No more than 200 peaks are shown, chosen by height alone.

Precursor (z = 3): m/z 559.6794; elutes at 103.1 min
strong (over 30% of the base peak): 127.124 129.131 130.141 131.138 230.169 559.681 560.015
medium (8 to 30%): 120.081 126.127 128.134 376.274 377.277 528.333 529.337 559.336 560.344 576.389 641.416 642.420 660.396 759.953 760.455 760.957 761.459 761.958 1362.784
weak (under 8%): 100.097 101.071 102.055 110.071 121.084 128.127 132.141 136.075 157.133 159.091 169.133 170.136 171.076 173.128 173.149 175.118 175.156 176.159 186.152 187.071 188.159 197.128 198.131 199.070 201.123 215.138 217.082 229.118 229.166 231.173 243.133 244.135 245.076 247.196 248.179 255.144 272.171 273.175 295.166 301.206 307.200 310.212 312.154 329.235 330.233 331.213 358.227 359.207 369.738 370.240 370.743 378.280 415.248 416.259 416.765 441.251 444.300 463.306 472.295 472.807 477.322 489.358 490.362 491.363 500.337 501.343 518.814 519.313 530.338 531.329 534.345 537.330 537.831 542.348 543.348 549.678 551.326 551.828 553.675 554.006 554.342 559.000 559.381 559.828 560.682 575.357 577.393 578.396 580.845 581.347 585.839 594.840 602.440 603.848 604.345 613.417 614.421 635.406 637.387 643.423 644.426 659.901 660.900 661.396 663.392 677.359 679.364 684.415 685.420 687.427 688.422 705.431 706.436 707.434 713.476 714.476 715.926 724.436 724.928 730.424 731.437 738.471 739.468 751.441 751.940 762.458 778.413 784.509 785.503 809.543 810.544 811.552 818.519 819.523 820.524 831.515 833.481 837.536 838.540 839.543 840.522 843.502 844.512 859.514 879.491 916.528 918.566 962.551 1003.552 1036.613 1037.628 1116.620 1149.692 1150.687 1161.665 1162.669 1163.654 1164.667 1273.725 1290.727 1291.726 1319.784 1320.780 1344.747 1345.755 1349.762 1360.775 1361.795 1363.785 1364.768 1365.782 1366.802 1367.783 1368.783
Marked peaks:
101.07	Imm-Q
126.13	reporter ion
127.12	reporter ion
128.13	reporter ion
128.13	reporter ion
129.13	reporter ion
130.14	reporter ion
131.14	reporter ion
132.14	reporter ion isotope
230.17	whole tag
231.17	whole tag isotope
310.21	LPV internal
330.23	a1
358.23	b1
376.27	y1
377.28	y1 isotope
378.28	y1 2nd isotope
415.25	b2
489.36	y2
490.36	y2 isotope
491.36	y2 2nd isotope
500.34	a3
501.34	a3 isotope
518.81	y7(2+)
519.31	y7(2+) isotope
528.33	b3
529.34	b3 isotope
530.34	b3 2nd isotope
553.68	p-H2O(3+)
554.01	p-NH3(3+)
554.34	p-NH3(3+) isotope
559.68	p(3+)
560.02	p(3+) isotope
575.36	y8(2+)
576.39	y3
577.39	y3 isotope
578.40	y3 2nd isotope
613.42	a4
641.42	b4
738.47	b5
739.47	b5 isotope
809.54	a6
837.54	b6
1036.61	y7
1149.69	y8
1150.69	y8 isotope
Top candidate: (+229.16)-QGLLPVLESLK(+229.16), carrying a sodium ion in place of a proton (+21.982 Da) at an undetermined site
Probability: 90%

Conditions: Source species: Bos taurus. Recorded for this sample: material: serum. Proteins were digested with trypsin. Instrument: Q Exactive.